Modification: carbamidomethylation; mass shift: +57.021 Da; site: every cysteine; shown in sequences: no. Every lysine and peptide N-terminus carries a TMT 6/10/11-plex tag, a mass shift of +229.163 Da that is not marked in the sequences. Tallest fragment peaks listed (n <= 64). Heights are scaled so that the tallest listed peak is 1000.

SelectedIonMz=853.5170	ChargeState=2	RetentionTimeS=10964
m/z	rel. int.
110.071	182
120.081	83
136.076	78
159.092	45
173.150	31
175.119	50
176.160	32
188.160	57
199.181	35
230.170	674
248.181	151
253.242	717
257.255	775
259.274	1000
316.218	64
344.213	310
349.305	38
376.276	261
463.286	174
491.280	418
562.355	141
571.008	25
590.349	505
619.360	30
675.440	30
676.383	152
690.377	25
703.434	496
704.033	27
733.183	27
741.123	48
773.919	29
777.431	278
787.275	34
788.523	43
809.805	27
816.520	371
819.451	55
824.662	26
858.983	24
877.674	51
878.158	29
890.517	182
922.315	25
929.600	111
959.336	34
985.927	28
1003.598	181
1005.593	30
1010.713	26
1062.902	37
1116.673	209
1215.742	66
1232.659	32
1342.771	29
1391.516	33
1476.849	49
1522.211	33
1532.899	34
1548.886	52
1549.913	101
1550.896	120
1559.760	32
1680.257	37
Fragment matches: 120.081 [imm F], 230.170 [tag ion], 316.218 [a1], 344.213 [b1], 376.276 [y1], 463.286 [a2], 491.280 [b2], 562.355 [a3], 590.349 [b3], 619.360 [y3], 675.440 [a4], 676.383 [y4], 703.434 [b4], 777.431 [y5], 788.523 [a5], 816.520 [b5], 890.517 [y6], 929.600 [b6], 1003.598 [y7], 1116.673 [y8], 1215.742 [b9]
Peptide call: NFVLLLTGQDK
Confidence in the match: very high, 99%
Monoisotopic mass: 1705.0180 Da | Bonds covered: 10 of 10 | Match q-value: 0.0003 | Species: Mytilus galloprovincialis | Neutral mass: 1705.019 Da

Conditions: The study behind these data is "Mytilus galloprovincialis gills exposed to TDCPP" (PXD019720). Organism: Mytilus galloprovincialis. For digestion, trypsin was used. Measurements were performed with LTQ Orbitrap Elite as the instrument.